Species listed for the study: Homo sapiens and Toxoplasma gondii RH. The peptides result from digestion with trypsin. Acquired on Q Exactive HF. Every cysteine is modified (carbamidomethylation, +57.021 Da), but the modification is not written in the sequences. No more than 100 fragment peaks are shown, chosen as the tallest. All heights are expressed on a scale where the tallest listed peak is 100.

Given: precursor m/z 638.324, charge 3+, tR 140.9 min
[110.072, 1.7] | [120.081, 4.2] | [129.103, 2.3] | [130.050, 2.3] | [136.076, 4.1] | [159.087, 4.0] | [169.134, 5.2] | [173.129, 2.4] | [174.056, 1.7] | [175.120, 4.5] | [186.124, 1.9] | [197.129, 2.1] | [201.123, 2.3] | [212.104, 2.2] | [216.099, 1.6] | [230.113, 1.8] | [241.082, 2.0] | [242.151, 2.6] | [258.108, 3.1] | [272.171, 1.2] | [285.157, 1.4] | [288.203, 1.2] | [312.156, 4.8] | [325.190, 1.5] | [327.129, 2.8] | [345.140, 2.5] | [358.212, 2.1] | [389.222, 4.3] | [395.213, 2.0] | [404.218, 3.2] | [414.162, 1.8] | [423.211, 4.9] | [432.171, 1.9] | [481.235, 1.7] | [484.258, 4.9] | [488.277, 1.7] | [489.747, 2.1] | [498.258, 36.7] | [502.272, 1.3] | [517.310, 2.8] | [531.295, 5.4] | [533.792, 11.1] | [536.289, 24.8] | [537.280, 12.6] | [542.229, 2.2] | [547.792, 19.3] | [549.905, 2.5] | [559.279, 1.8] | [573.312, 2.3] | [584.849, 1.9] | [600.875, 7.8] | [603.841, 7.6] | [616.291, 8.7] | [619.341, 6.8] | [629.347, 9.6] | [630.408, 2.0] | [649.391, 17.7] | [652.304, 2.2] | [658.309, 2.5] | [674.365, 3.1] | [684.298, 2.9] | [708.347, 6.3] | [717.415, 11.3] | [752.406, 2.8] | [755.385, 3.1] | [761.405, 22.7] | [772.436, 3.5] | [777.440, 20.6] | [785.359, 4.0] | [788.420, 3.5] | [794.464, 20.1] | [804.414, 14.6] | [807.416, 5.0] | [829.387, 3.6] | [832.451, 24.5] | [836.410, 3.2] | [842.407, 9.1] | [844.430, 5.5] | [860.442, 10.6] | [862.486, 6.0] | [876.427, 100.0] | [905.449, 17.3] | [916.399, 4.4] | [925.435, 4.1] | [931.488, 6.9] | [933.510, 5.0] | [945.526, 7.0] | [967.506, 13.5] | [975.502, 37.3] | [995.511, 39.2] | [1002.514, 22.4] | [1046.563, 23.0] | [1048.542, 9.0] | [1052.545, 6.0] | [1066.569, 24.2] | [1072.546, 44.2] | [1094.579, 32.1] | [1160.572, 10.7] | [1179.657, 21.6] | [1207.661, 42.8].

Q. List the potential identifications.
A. RHEILQW(diox)VLQTDSQQ - 90%

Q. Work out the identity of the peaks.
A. {"1207.661": "b9", "995.511": "b7", "498.258": "b7++", "1094.579": "b8", "536.289": "b4", "777.440": "b6", "547.792": "b8++", "423.211": "b3", "389.222": "b6++", "258.108": "y2-NH3", "345.140": "y3-NH3", "130.050": "y1-NH3", "489.747": "b7-NH3++", "395.213": "a3", "432.171": "int(QTDS)", "110.072": "immonium H", "325.190": "b5++"}